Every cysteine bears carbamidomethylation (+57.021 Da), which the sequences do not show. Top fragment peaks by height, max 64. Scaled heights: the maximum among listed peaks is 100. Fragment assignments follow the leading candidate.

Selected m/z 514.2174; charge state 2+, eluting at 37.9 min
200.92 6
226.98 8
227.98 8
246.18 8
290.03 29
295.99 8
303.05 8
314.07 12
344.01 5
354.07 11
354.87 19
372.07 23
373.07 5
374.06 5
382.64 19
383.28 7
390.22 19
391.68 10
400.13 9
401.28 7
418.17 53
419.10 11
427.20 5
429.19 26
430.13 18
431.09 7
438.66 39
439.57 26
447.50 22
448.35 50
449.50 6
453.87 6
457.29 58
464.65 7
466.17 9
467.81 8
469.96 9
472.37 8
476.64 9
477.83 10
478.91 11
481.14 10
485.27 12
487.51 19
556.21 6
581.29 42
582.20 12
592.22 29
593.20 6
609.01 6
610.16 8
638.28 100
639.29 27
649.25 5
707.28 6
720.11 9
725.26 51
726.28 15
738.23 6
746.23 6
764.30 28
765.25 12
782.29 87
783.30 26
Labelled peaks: 290.03 y2 | 418.17 y3 | 581.29 y4 | 638.28 y5 | 725.26 y6 | 782.29 y7 | 391.68 y7(2+) | 457.29 y8(2+) | 246.18 b3 | 303.05 b4 | 390.22 b5 | 610.16 b7 | 738.23 b8 | 400.13 y3-H2O | 707.28 y6-H2O | 764.30 y7-H2O | 227.98 b3-H2O | 372.07 b5-H2O | 429.19 b6-H2O | 592.22 b7-H2O | 373.07 b5-H2O iso1 | 419.10 y3 iso1 | 582.20 y4 iso1 | 593.20 b7-H2O iso1 | 639.29 y5 iso1 | 726.28 y6 iso1 | 783.30 y7 iso1
Interpretation: GGMGSGYQRD (high)
Molecular formula: C40H62N14O16S | Theoretical neutral mass: 1026.4189 Da | Precursor error: +1.3 ppm | Explained intensity: 62% | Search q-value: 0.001 | Taxon: Schizosaccharomyces pombe | Precursor neutral mass: 1026.420 Da | Termini: one end was not made by the enzyme

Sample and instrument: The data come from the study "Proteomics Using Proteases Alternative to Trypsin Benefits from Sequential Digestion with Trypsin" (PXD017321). Sample organism: Schizosaccharomyces pombe OY26. Experimental condition: strain: oy26; material: whole cell lysate; extract: in-gel digest with GluC. The sample was digested using Glu-C. Acquired on LTQ Orbitrap Elite with CID. Fragment tolerance: 0.5 m/z.